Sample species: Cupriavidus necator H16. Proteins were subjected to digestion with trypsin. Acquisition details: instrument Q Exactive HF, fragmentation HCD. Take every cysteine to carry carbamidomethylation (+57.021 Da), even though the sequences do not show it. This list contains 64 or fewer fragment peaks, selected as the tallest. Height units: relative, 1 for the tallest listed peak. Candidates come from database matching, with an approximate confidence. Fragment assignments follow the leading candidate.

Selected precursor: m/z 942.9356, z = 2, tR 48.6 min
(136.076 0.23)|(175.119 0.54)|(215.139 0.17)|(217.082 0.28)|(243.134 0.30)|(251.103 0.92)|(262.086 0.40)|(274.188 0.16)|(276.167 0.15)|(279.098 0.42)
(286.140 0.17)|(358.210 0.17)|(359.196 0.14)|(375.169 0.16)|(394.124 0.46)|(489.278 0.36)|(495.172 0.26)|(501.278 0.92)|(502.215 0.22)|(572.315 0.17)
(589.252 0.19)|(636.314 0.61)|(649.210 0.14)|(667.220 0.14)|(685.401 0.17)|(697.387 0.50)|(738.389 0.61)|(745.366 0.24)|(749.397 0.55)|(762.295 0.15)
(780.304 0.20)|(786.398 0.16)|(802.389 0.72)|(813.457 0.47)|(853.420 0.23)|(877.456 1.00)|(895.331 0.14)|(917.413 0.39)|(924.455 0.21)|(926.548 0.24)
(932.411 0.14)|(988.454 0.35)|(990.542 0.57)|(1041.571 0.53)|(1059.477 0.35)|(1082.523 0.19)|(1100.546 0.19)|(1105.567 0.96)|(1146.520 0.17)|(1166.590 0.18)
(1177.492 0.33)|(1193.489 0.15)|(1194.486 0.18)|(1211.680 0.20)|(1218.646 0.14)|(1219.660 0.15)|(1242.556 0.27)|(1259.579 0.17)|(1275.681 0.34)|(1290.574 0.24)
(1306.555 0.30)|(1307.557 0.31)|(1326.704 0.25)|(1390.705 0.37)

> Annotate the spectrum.
175.119 (y1 +R) | 274.188 (y2 +V) | 489.278 (y4 +SQ) | 636.314 (y5 +M(+15.99)) | 749.397 (y6 +I) | 877.456 (y7 +Q) | 990.542 (y8 +I) | 1105.567 (y9 +D) | 1218.646 (y10 +L) | 1275.681 (y11 +G) | 1390.705 (y12 +N(+0.98)) | 279.098 (b2 +DY) | 394.124 (b3 +D) | 495.172 (b4 +T) | 667.220 (b6 +N(+0.98)G) | 780.304 (b7 +L) | 895.331 (b8 +D) | 572.315 (y5-CH4SO) | 685.401 (y6-CH4SO) | 813.457 (y7-CH4SO) | 926.548 (y8-CH4SO) | 1041.571 (y9-CH4SO) | 1211.680 (y11-CH4SO) | 1326.704 (y12-CH4SO) | 649.210 (b6-H2O) | 762.295 (b7-H2O) | 251.103 (a2) | 217.082 (int(DT)) | 286.140 (int(N(+0.98)GL)) | 136.076 (imm. Y) | 1219.660 (y10 isotope)

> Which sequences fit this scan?
DYDTN(+0.98)GLDIQIM(+15.99)SQVR (99%)

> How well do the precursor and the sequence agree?
Calculated m/z: 942.9358; error: -0.2 ppm.

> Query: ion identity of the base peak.
At m/z 877.456: y7, corresponding to the last 7 residues (QIMSQVR), charge 1+.

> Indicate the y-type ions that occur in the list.
y1, y2, y4, y5, y6, y7, y8, y9, y10, y11 and y12.